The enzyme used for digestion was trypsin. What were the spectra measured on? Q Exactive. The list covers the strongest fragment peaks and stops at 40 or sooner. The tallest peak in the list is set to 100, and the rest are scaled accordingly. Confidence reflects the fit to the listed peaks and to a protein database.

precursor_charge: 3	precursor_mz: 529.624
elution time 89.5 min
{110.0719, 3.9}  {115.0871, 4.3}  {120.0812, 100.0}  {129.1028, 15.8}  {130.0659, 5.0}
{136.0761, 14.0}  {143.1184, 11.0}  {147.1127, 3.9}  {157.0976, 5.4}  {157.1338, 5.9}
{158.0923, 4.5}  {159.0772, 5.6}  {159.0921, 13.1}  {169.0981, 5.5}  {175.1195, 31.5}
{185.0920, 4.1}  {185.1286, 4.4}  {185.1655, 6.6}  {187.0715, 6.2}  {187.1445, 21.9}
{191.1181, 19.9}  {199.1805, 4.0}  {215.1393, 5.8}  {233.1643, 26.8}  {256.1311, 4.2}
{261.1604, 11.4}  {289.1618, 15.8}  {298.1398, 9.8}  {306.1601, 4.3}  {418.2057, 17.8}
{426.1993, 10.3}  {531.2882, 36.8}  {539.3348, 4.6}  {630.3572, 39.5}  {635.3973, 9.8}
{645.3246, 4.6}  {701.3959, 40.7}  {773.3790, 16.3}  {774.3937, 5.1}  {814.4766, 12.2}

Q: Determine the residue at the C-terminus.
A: That is arginine (R).

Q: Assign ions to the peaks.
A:
  175.1195 y1
  289.1618 y2
  418.2057 y3
  531.2882 y4
  630.3572 y5
  701.3959 y6
  814.4766 y7
  261.1604 b2
  645.3246 b6
  773.3790 b7
  158.0923 y1-NH3
  233.1643 a2
  157.0976 int SP-CO
  157.1338 int LA-CO
  169.0981 int PA
  185.0920 int SP
  185.1286 int LA
  256.1311 int SPA
  298.1398 int PAE
  426.1993 int PAEQ
  120.0812 F immonium

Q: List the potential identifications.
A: FLSPAEQLAVIENR
Chance of being right: 99%

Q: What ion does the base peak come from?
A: At m/z 120.0812 the ion is F immonium, which denotes the immonium ion of phenylalanine.

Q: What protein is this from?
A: Glucans biosynthesis glucosyltransferase H (Pden_1315, A1B1M6), residues 700 to 713.

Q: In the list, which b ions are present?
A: b2, b6 and b7.

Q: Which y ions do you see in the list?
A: y1, y2, y3, y4, y5, y6 and y7.